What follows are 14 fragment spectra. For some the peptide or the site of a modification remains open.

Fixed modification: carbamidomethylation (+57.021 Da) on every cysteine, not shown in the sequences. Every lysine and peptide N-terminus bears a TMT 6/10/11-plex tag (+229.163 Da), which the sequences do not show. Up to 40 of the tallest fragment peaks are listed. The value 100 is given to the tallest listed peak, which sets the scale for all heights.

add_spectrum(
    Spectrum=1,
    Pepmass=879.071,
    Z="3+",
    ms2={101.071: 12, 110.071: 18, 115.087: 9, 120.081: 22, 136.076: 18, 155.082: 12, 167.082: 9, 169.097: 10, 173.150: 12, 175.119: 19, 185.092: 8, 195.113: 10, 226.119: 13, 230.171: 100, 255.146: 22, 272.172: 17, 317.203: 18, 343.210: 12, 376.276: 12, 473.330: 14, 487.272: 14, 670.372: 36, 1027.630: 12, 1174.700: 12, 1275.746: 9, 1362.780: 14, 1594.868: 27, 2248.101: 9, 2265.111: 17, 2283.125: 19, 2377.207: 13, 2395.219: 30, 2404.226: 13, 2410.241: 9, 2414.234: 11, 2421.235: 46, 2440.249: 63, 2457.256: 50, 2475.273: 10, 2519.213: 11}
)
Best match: STS(ph)SS(ph)SDTMSTFKPMVAPR
Confidence: 15%
Competing matches: STS(ph)SSS(ph)DTMSTFKPMVAPR (15%); STS(ph)S(ph)SSDTMSTFKPMVAPR (10%); ST(ph)SSS(ph)SDTMSTFKPMVAPR (10%)
Ion assignments for the leading candidate: 120.081 immonium F, 175.119 y1, 230.171 cleaved tag, 255.146 y2-NH3, 272.172 y2, 317.203 b1, 343.210 y3, 487.272 b3-H3PO4, 670.372 y6, 1027.630 y7, 1174.700 y8, 1275.746 y9, 1362.780 y10, 1594.868 y12

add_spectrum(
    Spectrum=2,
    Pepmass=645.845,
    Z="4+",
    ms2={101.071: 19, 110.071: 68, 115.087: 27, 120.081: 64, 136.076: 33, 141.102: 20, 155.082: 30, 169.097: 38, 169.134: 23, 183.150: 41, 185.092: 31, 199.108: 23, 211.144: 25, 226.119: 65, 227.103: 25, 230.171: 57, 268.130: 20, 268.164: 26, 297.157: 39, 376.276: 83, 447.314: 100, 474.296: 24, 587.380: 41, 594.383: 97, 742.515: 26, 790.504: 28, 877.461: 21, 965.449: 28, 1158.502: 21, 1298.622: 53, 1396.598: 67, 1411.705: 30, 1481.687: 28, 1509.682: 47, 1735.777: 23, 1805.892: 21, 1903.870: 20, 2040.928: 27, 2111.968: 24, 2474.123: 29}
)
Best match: MILIQDGS(ph)QNTNVDKPLR
Confidence: 35%
Competing matches: MILIQDGSQNT(ph)NVDKPLR (20%)
Ion assignments for the leading candidate: 101.071 immonium Q, 230.171 cleaved tag, 474.296 b2, 587.380 b3, 742.515 y4

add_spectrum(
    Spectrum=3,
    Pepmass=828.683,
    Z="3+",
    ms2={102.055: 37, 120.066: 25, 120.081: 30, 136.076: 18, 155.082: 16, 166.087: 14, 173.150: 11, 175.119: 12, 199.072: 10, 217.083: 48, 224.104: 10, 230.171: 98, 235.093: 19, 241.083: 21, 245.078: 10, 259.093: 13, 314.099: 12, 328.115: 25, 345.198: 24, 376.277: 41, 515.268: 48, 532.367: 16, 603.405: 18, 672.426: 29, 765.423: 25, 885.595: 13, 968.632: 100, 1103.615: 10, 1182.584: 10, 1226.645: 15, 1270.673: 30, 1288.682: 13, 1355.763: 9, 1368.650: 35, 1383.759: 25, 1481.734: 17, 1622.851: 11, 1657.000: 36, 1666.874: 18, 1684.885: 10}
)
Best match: DTS(ph)PDKGELVS(ph)DEEEDT
Confidence: 75%
Competing matches: DT(ph)SPDKGELVS(ph)DEEEDT (10%); DTS(ph)PDKGELVSDEEEDT(ph) (5%)
Protein match: TBC1 domain family member 2B (TBC1D2B, Q9UPU7); Location: 947-963; Protein's organism: Homo sapiens
Ion assignments for the leading candidate: 102.055 y1-H2O, 120.066 y1, 217.083 y2-H2O, 230.171 cleaved tag, 235.093 y2, 345.198 b1, 515.268 b3-H3PO4, 1182.584 b6, 1270.673 b8-H3PO4, 1368.650 b8, 1383.759 b9-H3PO4, 1481.734 b9

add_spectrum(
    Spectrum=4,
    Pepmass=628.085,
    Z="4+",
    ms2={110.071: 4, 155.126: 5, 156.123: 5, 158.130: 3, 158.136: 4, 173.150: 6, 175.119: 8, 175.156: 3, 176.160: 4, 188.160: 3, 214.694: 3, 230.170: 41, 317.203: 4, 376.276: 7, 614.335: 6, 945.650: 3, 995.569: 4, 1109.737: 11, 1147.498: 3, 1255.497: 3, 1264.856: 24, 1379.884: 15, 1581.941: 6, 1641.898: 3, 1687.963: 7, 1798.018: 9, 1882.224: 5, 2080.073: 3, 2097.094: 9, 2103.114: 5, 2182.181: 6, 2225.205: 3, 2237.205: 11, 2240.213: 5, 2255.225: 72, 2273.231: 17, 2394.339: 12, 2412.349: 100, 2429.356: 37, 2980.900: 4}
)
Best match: SLS(ph)DSESDDSKSKK
Confidence: 75%
Competing matches: SLSDS(ph)ESDDSKSKK (20%)
Protein match: Chromobox protein homolog 3 (CBX3, Q13185); Location: 93-106; Protein's organism: Homo sapiens
Ion assignments for the leading candidate: 230.170 cleaved tag, 317.203 b1, 376.276 y1, 614.335 b4-H3PO4, 1147.498 b9-H3PO4, 1264.856 y5, 1379.884 y6, 1581.941 y8, 1798.018 y10

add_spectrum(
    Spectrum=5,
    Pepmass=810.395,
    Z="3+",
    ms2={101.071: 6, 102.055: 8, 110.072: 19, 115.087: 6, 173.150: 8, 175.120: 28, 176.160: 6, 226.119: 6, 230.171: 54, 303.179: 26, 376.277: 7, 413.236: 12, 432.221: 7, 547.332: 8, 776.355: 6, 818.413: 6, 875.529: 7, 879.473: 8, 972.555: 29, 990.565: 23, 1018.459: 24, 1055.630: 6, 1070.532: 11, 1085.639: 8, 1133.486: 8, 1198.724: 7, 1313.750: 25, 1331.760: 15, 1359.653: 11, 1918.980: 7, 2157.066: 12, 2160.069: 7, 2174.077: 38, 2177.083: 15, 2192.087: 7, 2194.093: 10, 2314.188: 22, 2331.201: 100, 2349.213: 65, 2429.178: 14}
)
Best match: GGS(ph)SKDLLDNQSQEEQR
Confidence: 90%
Competing matches: GGSS(ph)KDLLDNQSQEEQR (10%)
Protein match: Eukaryotic translation initiation factor 4 gamma 3 (EIF4G3, O43432); Location: 1154-1170; Protein's organism: Homo sapiens; Order not shown by the fragments: G1-S3, S4-D6, N10-Q11, S12-E14
Ion assignments for the leading candidate: 101.071 immonium Q, 102.055 immonium E, 175.120 y1, 230.171 cleaved tag, 303.179 y2, 413.236 b3-H3PO4, 432.221 y3, 776.355 y6, 818.413 b11-H2O++, 972.555 b6-H3PO4, 1018.459 y8, 1070.532 b6, 1085.639 b7-H3PO4, 1133.486 y9, 1198.724 b8-H3PO4, 1313.750 b9-H3PO4, 1359.653 y11, 1918.980 y14, 2429.178 precursor

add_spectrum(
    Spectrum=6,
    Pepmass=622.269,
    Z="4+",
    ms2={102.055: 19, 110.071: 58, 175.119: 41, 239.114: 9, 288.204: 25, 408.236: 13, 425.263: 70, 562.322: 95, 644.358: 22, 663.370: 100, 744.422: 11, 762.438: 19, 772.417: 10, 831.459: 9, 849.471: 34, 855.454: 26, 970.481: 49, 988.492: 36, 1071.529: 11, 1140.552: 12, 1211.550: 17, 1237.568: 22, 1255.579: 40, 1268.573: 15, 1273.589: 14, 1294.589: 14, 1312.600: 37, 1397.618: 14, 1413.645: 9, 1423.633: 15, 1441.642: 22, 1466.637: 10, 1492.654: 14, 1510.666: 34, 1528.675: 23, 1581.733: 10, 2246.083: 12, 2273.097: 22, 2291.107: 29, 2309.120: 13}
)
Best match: REEQTDTS(ph)DGES(ph)VTHHIR
Confidence: 65%
Competing matches: REEQTDT(ph)S(ph)DGESVTHHIR (15%); REEQTDT(ph)SDGES(ph)VTHHIR (15%)
Protein match: Guanine nucleotide-binding protein-like 1 (GNL1, P36915); Location: 44-61; Protein's organism: Homo sapiens
Ion assignments for the leading candidate: 102.055 immonium E, 110.071 immonium H, 175.119 y1, 239.114 internal-TH, 288.204 y2, 408.236 y3-NH3, 425.263 y3, 562.322 y4, 644.358 b3, 663.370 y5, 744.422 y6-H2O, 762.438 y6, 772.417 b4, 831.459 y7-H3PO4, 855.454 b5-H2O, 970.481 b6-H2O, 988.492 b6, 1071.529 b7-H2O, 1273.589 b9-H3PO4

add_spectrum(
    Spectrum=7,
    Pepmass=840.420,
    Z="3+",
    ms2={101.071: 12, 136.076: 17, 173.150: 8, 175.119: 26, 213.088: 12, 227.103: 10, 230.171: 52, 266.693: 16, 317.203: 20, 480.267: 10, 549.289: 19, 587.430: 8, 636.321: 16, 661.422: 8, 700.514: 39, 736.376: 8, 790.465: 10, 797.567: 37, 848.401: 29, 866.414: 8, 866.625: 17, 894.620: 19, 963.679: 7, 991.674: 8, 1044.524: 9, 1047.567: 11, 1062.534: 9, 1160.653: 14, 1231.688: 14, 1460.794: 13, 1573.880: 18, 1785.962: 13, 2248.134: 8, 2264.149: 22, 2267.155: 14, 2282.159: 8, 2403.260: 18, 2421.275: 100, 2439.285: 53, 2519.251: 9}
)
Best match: SYSS(ph)PDITQAIQEEEKR
Confidence: 55%
Competing matches: SYS(ph)SPDITQAIQEEEKR (40%)
Protein match: Ubiquitin carboxyl-terminal hydrolase 8 (USP8, P40818); Location: 716-732; Protein's organism: Homo sapiens
Ion assignments for the leading candidate: 101.071 immonium Q, 136.076 immonium Y, 175.119 y1, 230.171 cleaved tag, 266.693 y2++, 317.203 b1, 480.267 b2, 549.289 b3-H2O, 636.321 b4-H3PO4, 661.422 y3, 790.465 y4, 848.401 b6-H3PO4, 1047.567 y6, 1062.534 b8-H3PO4, 1160.653 y7, 1231.688 y8, 1460.794 y10, 1573.880 y11, 1785.962 y13, 2519.251 precursor

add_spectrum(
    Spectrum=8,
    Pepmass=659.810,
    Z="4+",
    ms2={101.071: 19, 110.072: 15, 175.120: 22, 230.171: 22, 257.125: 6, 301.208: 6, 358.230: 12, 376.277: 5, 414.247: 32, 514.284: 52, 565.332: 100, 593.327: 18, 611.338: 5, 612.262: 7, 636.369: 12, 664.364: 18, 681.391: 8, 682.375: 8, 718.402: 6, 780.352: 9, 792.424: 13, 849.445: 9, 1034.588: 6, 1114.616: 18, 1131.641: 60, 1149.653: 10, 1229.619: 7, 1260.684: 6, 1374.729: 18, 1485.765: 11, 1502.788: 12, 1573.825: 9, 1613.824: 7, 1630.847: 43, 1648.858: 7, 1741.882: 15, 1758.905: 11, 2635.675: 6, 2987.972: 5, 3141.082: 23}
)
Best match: AGSS(ph)PAQGAQNEPPRLNAS(ph)PAAR
Confidence: 75%
Competing matches: AGS(ph)SPAQGAQNEPPRLNAS(ph)PAAR (25%)
Protein match: Transcription factor 20 (TCF20, Q9UGU0); Location: 556-578; Protein's organism: Homo sapiens
Ion assignments for the leading candidate: 101.071 immonium Q, 175.120 y1, 230.171 cleaved tag, 257.125 internal-AQG, 301.208 b1, 358.230 b2, 414.247 y4, 514.284 b4-H3PO4, 611.338 b5-H3PO4, 612.262 b4, 682.375 b6-H3PO4, 780.352 b6, 1034.588 y10-H3PO4, 1131.641 y11-H3PO4, 1229.619 y11, 1260.684 y12-H3PO4, 1374.729 y13-H3PO4, 1502.788 y14-H3PO4, 1573.825 y15-H3PO4, 1630.847 y16-H3PO4, 1758.905 y17-H3PO4

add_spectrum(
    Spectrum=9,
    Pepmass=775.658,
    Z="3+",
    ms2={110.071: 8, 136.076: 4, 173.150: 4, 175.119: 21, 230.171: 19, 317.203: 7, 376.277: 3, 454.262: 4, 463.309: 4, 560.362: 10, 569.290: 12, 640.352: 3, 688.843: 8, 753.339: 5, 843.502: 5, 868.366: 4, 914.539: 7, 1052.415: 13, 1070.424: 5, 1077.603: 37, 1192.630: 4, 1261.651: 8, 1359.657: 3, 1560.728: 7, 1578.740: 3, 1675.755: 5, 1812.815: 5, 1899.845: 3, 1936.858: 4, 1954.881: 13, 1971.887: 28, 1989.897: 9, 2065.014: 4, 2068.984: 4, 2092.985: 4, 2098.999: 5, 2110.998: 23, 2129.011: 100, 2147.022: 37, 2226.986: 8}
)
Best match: SHDS(ph)DDS(ph)DYASSKHR
Confidence: 99%
Protein match: G patch domain-containing protein 8 (GPATCH8, Q9UKJ3); Location: 908-922; Protein's organism: Homo sapiens; Order not shown by the fragments: S4-S7, S11-H14
Ion assignments: 110.071 immonium H, 136.076 immonium Y, 175.119 y1, 230.171 cleaved tag, 317.203 b1, 454.262 b2, 569.290 b3, 688.843 y10-H3PO4++, 753.339 b5-H3PO4, 843.502 y5, 868.366 b6-H3PO4, 914.539 y6, 1077.603 y7, 1192.630 y8, 1261.651 y9-H3PO4

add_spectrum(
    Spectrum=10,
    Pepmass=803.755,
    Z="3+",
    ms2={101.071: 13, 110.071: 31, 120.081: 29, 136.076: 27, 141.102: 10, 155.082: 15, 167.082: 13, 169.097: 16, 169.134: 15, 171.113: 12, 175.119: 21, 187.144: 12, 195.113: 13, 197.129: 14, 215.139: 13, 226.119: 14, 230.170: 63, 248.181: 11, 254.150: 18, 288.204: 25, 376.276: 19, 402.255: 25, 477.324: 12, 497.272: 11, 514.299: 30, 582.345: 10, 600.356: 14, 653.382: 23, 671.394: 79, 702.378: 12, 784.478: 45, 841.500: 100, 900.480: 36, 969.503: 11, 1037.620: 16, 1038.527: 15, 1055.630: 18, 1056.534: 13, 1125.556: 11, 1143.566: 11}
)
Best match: TAPTALGITLSSS(ph)PTSTPELR
Confidence: 95%
Protein match: Multiple PDZ domain protein (MPDZ, O75970); Location: 342-362; Protein's organism: Homo sapiens; Order not shown by the fragments: T1-A2, P3-T4, I8-T9, L10-S13, P14-T15, S16-T17, P18-E19
Ion assignments: 141.102 internal-AP-CO, 169.097 internal-AP, 171.113 internal-LG, 175.119 y1, 187.144 internal-IT-CO, 197.129 internal-IT-H2O, 215.139 internal-IT, 230.170 cleaved tag, 288.204 y2, 402.255 b2, 497.272 y4-NH3, 514.299 y4, 582.345 b4-H2O, 600.356 b4, 653.382 b5-H2O, 671.394 b5, 702.378 y6, 784.478 b6, 841.500 b7, 900.480 y8, 969.503 y9-H3PO4, 1037.620 b9-H2O, 1055.630 b9, 1056.534 y10-H3PO4, 1143.566 y11-H3PO4

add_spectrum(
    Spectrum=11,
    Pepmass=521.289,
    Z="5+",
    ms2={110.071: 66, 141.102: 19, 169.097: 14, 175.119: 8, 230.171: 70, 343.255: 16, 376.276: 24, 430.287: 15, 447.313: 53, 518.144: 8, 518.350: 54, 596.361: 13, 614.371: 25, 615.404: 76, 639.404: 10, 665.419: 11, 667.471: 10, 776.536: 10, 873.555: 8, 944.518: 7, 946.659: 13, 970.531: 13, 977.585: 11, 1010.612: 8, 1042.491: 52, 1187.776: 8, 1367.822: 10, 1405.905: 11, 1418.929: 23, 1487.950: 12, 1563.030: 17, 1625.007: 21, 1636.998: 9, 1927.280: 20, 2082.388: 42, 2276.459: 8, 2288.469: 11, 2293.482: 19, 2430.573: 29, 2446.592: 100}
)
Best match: LSTT(ph)PAHS(ph)PVLKHPAAK
Confidence: 80%
Competing matches: LST(ph)TPAHS(ph)PVLKHPAAK (15%)
Protein match: Angiomotin-like protein 1 (AMOTL1, Q8IY63); Location: 899-915; Protein's organism: Homo sapiens
Ion assignments for the leading candidate: 110.071 immonium H, 141.102 internal-PA-CO, 169.097 internal-PA, 230.171 cleaved tag, 343.255 b1, 376.276 y1, 430.287 b2, 447.313 y2, 518.350 y3, 614.371 b4-H3PO4, 615.404 y4, 667.471 internal-PVLK, 1418.929 y9, 1487.950 y10-H3PO4, 1625.007 y11-H3PO4

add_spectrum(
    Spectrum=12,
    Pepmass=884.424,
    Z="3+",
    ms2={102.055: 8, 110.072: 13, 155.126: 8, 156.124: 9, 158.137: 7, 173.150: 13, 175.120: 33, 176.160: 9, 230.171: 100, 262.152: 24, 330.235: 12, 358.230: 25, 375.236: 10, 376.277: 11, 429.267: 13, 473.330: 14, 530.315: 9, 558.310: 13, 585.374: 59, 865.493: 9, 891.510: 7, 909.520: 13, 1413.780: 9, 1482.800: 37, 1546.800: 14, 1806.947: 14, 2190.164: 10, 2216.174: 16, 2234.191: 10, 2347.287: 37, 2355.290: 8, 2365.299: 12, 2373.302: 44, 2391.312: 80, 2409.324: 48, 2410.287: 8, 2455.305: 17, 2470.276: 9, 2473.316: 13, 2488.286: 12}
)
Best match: QAEM(ox)GTQEKS(ph)PGTS(ph)PLLSR
Confidence: 60%
Competing matches: QAEM(ox)GT(ph)QEKSPGTS(ph)PLLSR (20%); QAEM(ox)GTQEKS(ph)PGT(ph)SPLLSR (5%)
Protein match: La-related protein 6 (LARP6, Q9BRS8); Location: 438-456; Protein's organism: Homo sapiens
Ion assignments for the leading candidate: 102.055 immonium E, 175.120 y1, 230.171 cleaved tag, 262.152 y2, 330.235 a1, 358.230 b1, 375.236 y3, 429.267 b2, 530.315 a3, 558.310 b3, 585.374 y5, 909.520 y9-H3PO4, 1413.780 b9-CH4SO, 1546.800 b10-H3PO4

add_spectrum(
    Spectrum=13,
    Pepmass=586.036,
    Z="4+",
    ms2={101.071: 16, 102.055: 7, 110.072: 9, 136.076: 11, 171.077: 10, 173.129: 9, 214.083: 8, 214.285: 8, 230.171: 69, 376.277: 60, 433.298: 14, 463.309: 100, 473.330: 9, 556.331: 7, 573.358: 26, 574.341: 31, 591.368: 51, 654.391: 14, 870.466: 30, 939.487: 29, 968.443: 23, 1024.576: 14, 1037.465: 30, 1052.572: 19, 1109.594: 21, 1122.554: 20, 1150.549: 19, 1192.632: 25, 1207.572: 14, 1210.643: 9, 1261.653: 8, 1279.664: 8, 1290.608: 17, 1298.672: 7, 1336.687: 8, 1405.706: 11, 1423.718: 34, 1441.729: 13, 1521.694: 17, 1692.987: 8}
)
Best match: RAQS(ph)TDS(ph)LGTSGSLQSK
Confidence: 70%
Competing matches: RAQST(ph)DS(ph)LGTSGSLQSK (15%)
Protein match: Rab GTPase-binding effector protein 1 (RABEP1, Q15276); Location: 404-420; Protein's organism: Homo sapiens
Ion assignments for the leading candidate: 101.071 immonium Q, 230.171 cleaved tag, 376.277 y1, 463.309 y2, 573.358 y3-H2O, 574.341 y3-NH3, 591.368 y3, 654.391 b4-H3PO4, 870.466 b6-H3PO4, 968.443 b6, 1037.465 b7-H3PO4, 1150.549 b8-H3PO4, 1207.572 b9-H3PO4

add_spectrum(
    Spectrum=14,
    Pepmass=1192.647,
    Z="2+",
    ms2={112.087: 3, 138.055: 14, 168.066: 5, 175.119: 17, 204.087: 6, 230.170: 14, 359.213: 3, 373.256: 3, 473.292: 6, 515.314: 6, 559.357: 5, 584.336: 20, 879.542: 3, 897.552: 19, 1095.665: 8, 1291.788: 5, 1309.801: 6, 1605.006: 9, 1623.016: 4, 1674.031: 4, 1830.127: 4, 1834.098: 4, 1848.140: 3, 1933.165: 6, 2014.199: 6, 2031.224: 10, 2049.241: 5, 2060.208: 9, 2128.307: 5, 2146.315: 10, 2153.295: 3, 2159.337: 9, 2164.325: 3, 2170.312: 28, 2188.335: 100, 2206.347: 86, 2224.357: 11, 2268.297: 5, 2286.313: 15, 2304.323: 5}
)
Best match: ERS(ph)PALKS(ph)PLQSVVVR
Confidence: 90%
Protein match: Thyroid hormone receptor-associated protein 3 (THRAP3, Q9Y2W1); Location: 246-261; Protein's organism: Homo sapiens; Order not shown by the fragments: S3-S8, P9-Q11, S12-V13
Ion assignments: 112.087 immonium R-NH3, 175.119 y1, 230.170 cleaved tag, 359.213 b1, 373.256 y3, 515.314 b2, 559.357 y5, 584.336 b3-H3PO4, 879.542 y8-H2O, 897.552 y8, 1605.006 y13-H3PO4

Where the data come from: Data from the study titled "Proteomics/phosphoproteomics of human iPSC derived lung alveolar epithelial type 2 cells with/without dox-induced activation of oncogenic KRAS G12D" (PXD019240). The sample comes from Homo sapiens. The digestion used trypsin. The mass spectrometer was Q Exactive HF-X. Fragment peaks have been charge-reduced to 1+ wherever their charge could be determined.